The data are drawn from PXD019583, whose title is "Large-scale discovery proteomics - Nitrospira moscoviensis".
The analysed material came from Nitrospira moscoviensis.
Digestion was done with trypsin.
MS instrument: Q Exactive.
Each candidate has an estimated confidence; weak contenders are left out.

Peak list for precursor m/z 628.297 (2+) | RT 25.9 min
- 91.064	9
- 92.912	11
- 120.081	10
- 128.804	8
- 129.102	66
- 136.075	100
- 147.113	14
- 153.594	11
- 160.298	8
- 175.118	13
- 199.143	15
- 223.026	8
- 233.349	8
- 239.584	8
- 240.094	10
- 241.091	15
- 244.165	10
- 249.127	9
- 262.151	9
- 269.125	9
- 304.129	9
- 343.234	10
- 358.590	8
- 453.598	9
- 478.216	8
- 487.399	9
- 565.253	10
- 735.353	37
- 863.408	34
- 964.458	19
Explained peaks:
175.118: y1
262.151: y2
478.216: y4
565.253: y5
735.353: y7
863.408: y9
964.458: y10
136.075: immonium Y
Candidate: AGYTGAGLSSESR
Confidence: 0.99
Modified residues: none
Chemical formula: C51H82N16O21
Calculated mass: 1254.5840 Da
From protein: ATP phosphoribosyltransferase (hisG, A0A0K2G8S0)
Position in protein: 26-38
Taxon: Nitrospira moscoviensis
Neutral mass: 1254.579 Da
Order not fixed by the main ion series: A1-Y3, G5-A6, G7-L8, S10-E11